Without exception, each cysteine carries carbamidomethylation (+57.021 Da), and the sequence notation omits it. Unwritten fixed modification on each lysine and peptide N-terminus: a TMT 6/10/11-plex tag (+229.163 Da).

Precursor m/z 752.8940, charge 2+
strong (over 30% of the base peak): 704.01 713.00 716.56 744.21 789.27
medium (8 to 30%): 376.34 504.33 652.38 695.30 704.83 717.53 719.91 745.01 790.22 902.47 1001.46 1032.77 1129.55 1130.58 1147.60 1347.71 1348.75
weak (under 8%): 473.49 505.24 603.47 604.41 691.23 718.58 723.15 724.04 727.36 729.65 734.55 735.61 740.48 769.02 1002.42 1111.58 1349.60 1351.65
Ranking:
- Y[+79.9663]NSDLVQK (80%)
- YNS[+79.9663]DLVQK (15%)
Protein: Tyrosine-protein kinase BTK (BTK, Q06187); Organism: Homo sapiens; Neutral mass: 1503.773 Da
Annotated peaks, assuming the first:
  376.34 y1
  504.33 y2
  505.24 y2 M+1
  603.47 y3
  716.56 y4
  717.53 y4 M+1
  744.21 prec-H2O²⁺
  789.27 b4
  790.22 b4 M+1
  902.47 b5
  1001.46 b6
  1002.42 b6 M+1
  1032.77 y7
  1111.58 b7-H2O
  1129.55 b7
  1130.58 b7 M+1

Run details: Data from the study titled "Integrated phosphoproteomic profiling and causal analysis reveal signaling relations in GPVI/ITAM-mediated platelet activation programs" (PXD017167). Taxonomy: Homo sapiens. The sample: material: washed platelets; clinical group: healthy; extract: phosphotyrosine immunoaffinity enriched peptides. The protease used was trypsin. Precursors were fragmented using CID; instrument: Orbitrap Fusion ETD. Fragment tolerance: 0.5 m/z.